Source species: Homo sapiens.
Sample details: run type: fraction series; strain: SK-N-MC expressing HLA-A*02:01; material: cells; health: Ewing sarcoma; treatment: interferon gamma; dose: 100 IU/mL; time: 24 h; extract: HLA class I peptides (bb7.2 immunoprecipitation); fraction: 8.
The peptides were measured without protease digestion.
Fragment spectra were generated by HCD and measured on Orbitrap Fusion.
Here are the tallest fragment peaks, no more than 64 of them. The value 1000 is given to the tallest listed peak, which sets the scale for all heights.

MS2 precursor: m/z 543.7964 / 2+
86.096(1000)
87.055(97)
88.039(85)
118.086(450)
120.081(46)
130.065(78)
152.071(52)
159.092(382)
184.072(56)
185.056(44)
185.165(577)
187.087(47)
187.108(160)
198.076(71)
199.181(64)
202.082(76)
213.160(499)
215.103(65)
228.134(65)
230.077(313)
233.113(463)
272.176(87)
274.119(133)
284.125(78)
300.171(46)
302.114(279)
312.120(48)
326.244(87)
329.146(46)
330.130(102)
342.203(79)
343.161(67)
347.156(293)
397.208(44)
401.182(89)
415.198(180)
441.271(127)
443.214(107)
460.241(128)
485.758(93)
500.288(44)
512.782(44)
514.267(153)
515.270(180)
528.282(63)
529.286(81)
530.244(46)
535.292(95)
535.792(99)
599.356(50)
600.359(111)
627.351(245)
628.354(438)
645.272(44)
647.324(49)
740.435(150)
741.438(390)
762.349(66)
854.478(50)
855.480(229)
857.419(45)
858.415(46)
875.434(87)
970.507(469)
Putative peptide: VLIDWINDV, probability 50%; else VLLDWINDV, probability 50%
The sequence fits with Ile and with Leu.
Neutral mass: 1085.578 Da
Peak labels (top candidate):
mz,ion
86.096,Imm-L/I
87.055,Imm-N
88.039,Imm-D
118.086,y1
159.092,Imm-W
185.165,a2
202.082,int. ND-CO
213.160,b2
215.103,y2-H2O
228.134,int. IN
230.077,int. ND
233.113,y2
272.176,int. WI-CO
274.119,int. DW-CO
300.171,int. WI
302.114,int. DW
326.244,b3
329.146,y3-H2O
330.130,y3-NH3
342.203,int. LID
343.161,int. IND
347.156,y3
415.198,int. IDW
441.271,b4
443.214,y4-NH3
460.241,y4
528.282,int. LIDW
599.356,a5
627.351,b5
740.435,b6
854.478,b7